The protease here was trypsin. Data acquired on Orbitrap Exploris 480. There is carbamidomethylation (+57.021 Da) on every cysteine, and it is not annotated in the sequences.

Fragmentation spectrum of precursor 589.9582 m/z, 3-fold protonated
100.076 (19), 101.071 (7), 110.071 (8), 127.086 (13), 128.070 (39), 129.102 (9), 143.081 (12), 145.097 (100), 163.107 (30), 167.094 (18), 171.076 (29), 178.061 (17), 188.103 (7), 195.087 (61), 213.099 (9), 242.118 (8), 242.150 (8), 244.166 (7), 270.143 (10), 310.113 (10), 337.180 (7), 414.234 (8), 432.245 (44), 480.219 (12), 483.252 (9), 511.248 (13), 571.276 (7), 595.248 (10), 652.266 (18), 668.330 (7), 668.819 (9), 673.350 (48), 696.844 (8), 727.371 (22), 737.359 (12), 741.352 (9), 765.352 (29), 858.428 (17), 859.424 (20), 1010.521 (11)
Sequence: no confident match